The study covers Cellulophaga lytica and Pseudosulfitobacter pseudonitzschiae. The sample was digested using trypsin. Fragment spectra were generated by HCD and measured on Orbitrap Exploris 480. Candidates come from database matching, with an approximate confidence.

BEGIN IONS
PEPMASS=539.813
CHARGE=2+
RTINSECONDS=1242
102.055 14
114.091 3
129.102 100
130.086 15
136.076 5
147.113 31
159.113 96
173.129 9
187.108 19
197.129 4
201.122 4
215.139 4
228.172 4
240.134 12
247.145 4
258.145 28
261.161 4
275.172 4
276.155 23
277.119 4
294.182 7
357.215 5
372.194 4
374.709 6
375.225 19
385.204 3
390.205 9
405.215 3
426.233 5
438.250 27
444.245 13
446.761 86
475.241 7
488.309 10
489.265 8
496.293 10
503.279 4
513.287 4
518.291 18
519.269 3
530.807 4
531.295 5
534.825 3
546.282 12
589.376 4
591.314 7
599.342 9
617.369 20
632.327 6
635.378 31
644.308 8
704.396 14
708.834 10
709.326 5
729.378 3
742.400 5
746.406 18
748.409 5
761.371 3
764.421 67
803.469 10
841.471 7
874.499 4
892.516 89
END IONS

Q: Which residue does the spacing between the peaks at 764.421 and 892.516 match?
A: The spacing comes out at 128.095. That corresponds to lysine (K), residue mass 128.095.

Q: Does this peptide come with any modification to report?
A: None to report.

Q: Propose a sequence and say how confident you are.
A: SVKEFLVEK
Confidence: 0.99
Could also be: nothing close

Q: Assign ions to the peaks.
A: 102.055 (imm E); 129.102 (y1-H2O); 130.086 (y1-NH3); 147.113 (y1); 159.113 (a2); 187.108 (b2); 228.172 (internal VK); 258.145 (y2-H2O); 261.161 (internal FL); 276.155 (y2); 277.119 (internal EF); 357.215 (y3-H2O); 372.194 (internal EFL-H2O); 375.225 (y3); 390.205 (internal EFL); 405.215 (internal KEF); 426.233 (b4-H2O); 438.250 (y7-NH3^2); 444.245 (b4); 446.761 (y7^2); 488.309 (y4); 496.293 (y8^2); 530.807 (prec-H2O^2); 531.295 (prec-NH3^2); 591.314 (b5); 617.369 (y5-H2O); 635.378 (y5); 704.396 (b6); 746.406 (y6-H2O); 764.421 (y6); 803.469 (b7); 874.499 (y7-H2O); 892.516 (y7)